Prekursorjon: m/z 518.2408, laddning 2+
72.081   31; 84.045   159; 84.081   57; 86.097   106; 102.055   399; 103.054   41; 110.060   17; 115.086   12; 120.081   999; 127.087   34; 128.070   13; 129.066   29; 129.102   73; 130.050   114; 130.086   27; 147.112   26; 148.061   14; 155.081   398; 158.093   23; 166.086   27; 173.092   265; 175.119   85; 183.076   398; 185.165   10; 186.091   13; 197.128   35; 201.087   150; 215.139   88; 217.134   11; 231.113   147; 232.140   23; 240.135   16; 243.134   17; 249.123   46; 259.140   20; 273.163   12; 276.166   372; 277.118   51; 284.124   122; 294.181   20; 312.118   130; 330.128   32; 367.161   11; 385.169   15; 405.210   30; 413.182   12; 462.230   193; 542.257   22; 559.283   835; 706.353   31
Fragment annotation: 120.081 [immonium F] | 559.283 [y5] | 102.055 [a1] | 183.076 [b2-H2O] | 155.081 [int. PG] | 276.166 [y2] | 173.092 [a2] | 462.230 [y4] | 84.045 [immonium E-H2O] | 201.087 [b2] | 312.118 [b3-H2O] | 284.124 [int. PGE] | 175.119 [y1] | 277.118 [int. EF] | 249.123 [int. EF-CO] | 127.087 [int. PG-CO] | 330.128 [b3] | 706.353 [y6] | 405.210 [y3] | 158.093 [y1-NH3] | 542.257 [y5-NH3] | 259.140 [y2-NH3] | 385.169 [int. PGET]
Peptide call: EAEFPGETR
Chance of being right: 99%
Other candidates: none
Chemical formula: C44H66N12O17; Calculated mass: 1034.4669 Da; Bond coverage: 7 of 8; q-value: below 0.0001; Protein's organism: Priestia megaterium; Observed mass: 1034.467 Da

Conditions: The biological source of the sample is Priestia megaterium NBRC 15308 = ATCC 14581. The study examines the expression of two isoleucyl-tRNA synthetase genes (ileS1, constitutive; ileS2, stress-induced and conferring mupirocin resistance) in Priestia megaterium. Cells were grown under control conditions and with mupirocin, and their proteomes were analysed. Sample details: strain: NBRC 15308 (ATCC 14581). enzyme=trypsin. Spectrometer: Q Exactive.